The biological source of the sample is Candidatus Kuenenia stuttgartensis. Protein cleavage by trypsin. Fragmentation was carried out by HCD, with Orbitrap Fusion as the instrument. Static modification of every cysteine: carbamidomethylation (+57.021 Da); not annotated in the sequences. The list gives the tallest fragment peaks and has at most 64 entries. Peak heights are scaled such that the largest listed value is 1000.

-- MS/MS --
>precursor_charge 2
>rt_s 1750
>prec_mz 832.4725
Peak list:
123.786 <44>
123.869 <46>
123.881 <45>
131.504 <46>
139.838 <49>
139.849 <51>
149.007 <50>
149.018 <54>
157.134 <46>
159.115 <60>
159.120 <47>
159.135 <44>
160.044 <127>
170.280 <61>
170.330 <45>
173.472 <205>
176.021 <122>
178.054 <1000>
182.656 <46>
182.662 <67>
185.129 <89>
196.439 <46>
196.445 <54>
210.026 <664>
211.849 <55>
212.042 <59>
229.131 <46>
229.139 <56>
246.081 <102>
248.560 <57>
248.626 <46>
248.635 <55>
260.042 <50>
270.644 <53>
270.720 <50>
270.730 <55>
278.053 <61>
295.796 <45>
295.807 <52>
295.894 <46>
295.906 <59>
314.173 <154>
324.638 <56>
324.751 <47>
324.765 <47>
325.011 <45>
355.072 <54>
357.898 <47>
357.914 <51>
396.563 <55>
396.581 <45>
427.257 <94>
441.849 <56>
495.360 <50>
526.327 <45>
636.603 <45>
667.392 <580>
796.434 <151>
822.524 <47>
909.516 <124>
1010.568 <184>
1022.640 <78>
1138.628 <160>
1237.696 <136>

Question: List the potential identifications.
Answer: ALEIVQTLEPPGIGAR
How sure: 0.99
Close rivals: nothing close

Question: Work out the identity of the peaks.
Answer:
667.39  y7
1010.57  y10
1138.63  y11
314.17  b3
796.43  y8
1237.70  y12
909.52  y9
427.26  b4
185.13  b2
229.13  y2-NH3
157.13  a2
526.33  b5